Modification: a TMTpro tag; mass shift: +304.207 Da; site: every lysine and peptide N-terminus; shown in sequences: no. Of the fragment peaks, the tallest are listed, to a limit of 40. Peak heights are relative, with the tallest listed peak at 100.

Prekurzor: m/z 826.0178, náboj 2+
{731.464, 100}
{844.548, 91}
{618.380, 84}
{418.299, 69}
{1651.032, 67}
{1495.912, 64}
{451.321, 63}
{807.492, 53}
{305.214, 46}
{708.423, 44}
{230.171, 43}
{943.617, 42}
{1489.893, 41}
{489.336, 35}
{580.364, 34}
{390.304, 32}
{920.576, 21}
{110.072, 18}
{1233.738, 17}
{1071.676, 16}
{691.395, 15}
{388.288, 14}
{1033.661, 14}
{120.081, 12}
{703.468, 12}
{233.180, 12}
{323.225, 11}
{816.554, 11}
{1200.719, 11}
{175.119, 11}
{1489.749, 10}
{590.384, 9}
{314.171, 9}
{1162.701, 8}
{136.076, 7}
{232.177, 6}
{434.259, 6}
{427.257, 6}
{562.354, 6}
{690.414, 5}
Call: LAELIVQEK
Assignment confidence: high
Modifications: only the fixed ones; Formula: C63[13C]14H133N13[15N]4O21; Monoisotopic mass: 1650.0213 Da; Mass error: -0.2 ppm; Protein match: Myosin-binding protein C, cardiac-type (MYBPC3, Q14896); Location: 535-543; Protein's organism: Homo sapiens; Termini: one end was not made by the enzyme; Order not shown by the fragments: none
What each peak is:
{731.464, 100} "b4"
{844.548, 91} "b5"
{618.380, 84} "b3"
{418.299, 69} "b1"
{1651.032, 67} "parent"
{1495.912, 64} "unknown"
{451.321, 63} "y1"
{807.492, 53} "y4"
{305.214, 46} "whole tag"
{708.423, 44} "y3"
{230.171, 43} "unknown"
{943.617, 42} "b6"
{1489.893, 41} "unknown"
{489.336, 35} "b2"
{580.364, 34} "y2"
{390.304, 32} "a1"
{920.576, 21} "y5"
{110.072, 18} "unknown"
{1233.738, 17} "y8"
{1071.676, 16} "b7"
{691.395, 15} "y3-17"
{388.288, 14} "unknown"
{1033.661, 14} "y6"
{120.081, 12} "unknown"
{703.468, 12} "a4"
{233.180, 12} "unknown"
{323.225, 11} "unknown"
{816.554, 11} "a5"
{1200.719, 11} "b8"
{175.119, 11} "unknown"
{1489.749, 10} "unknown"
{590.384, 9} "a3"
{314.171, 9} "int AEL"
{1162.701, 8} "y7"
{136.076, 7} "unknown"
{232.177, 6} "unknown"
{434.259, 6} "unknown"
{427.257, 6} "int AELI"
{562.354, 6} "y2-18"
{690.414, 5} "y3-18"

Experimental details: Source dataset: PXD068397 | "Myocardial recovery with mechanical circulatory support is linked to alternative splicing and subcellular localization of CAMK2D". The sample originates from Homo sapiens. Proteins were digested with trypsin. Recorded on Q Exactive HF-X. Charge deconvolution was applied to those fragments whose charge was readable.